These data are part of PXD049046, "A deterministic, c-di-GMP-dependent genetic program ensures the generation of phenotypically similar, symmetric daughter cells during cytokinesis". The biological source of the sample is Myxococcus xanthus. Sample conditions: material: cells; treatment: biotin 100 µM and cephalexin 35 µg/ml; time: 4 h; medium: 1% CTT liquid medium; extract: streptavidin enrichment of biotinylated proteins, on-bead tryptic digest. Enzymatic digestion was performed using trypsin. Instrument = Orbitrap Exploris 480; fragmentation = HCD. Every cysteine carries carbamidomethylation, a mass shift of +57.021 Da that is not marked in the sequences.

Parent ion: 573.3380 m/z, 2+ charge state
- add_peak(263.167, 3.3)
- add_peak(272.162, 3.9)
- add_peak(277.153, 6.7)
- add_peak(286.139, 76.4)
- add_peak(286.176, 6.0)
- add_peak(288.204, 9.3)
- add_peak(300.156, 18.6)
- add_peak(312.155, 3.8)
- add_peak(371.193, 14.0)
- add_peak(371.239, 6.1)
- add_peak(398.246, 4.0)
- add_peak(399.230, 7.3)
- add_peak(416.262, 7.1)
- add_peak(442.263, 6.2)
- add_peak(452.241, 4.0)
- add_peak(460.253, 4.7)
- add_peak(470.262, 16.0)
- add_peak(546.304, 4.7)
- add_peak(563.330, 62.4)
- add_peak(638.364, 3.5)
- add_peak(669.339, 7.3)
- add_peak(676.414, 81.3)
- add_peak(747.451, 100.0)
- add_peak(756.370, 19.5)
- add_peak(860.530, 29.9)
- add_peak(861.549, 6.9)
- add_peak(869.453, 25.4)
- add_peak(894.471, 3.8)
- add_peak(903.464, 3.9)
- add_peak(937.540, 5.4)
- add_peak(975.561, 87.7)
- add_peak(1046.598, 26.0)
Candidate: VADLAIFQLR (confidence 0.99)
Calculated mass: 1144.6604 Da
Backbone bonds with an ion: 8 of 9
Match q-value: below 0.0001
Precursor neutral mass: 1144.661 Da
Residues the ladder does not order: L9-R10
Annotated peaks: 286.139 [b3] | 288.204 [y2] | 300.156 [int. ADL] | 371.193 [int. ADLA] | 416.262 [y3] | 442.263 [a5] | 460.253 [int. AIFQ] | 470.262 [b5] | 546.304 [y4-NH3] | 563.330 [y4] | 676.414 [y5] | 747.451 [y6] | 860.530 [y7] | 975.561 [y8] | 1046.598 [y9]